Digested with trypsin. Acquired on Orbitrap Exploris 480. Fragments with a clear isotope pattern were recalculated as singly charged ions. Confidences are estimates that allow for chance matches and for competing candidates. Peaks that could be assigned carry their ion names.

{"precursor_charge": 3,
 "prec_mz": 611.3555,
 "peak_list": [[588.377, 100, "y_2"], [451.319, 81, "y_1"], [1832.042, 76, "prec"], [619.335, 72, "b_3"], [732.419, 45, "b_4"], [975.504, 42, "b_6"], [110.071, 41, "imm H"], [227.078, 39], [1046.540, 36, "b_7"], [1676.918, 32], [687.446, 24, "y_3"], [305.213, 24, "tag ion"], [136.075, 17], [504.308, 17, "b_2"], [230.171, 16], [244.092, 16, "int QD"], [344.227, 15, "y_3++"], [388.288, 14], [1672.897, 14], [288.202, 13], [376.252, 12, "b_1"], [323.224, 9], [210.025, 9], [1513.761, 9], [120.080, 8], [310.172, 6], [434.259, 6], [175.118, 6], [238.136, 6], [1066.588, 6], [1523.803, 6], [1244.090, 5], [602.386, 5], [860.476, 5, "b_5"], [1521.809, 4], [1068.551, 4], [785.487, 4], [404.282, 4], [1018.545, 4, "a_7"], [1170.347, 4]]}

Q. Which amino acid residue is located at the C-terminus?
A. Lysine, i.e. K.

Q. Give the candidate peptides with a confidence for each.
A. (+304.21)-AQDLQDAVVHK(+304.21)
Confidence: 0.99

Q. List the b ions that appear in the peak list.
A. b1, b2, b3, b4, b5, b6 and b7.

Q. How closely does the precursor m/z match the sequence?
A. Using the theoretical m/z of 611.3556, one obtains an error of -0.1 ppm.

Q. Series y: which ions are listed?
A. y1, y2 and y3.

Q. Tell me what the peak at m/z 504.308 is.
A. The ion at m/z 504.308 is b_2, corresponding to the first 2 residues (AQ), charge 1+.